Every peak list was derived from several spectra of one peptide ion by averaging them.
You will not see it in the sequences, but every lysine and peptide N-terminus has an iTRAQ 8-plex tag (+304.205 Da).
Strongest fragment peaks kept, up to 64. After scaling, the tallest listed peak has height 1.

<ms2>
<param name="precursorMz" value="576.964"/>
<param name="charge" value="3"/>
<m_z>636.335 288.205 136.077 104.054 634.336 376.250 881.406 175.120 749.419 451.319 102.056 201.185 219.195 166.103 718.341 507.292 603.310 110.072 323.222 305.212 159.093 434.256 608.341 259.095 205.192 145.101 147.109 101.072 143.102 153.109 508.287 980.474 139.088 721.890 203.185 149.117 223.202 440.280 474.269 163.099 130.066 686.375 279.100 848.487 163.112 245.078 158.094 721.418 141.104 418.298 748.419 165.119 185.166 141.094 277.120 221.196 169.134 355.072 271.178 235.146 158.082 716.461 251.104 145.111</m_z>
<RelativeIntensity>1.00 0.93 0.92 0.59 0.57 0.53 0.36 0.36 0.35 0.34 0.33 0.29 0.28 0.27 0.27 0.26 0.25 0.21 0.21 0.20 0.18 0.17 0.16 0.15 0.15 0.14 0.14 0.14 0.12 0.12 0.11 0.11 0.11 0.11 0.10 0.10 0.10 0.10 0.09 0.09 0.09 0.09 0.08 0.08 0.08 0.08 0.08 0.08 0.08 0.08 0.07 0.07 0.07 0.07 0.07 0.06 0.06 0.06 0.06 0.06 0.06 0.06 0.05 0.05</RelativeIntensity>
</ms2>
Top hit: AMEIVYDEADLR - very high
PTMs: only the fixed ones
Monoisotopic mass: 1727.8707 Da
Fragment matches: 175.120: y1, 288.205: y2, 474.269: y4, 603.310: y5, 718.341: y6, 881.406: y7, 980.474: y8, 376.250: b1, 507.292: b2, 636.335: b3, 749.419: b4, 848.487: b5, 158.094: y1-17, 271.178: y2-17, 608.341: a3, 721.418: a4, 245.078: int DE, 251.104: int YD-28, 279.100: int YD, 102.056: immonium E, 104.054: immonium M, 136.077: immonium Y, 305.212: tag ion, 508.287: b2 M+1

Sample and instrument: Derived from Escherichia coli. The peptide ions were fragmented by HCD.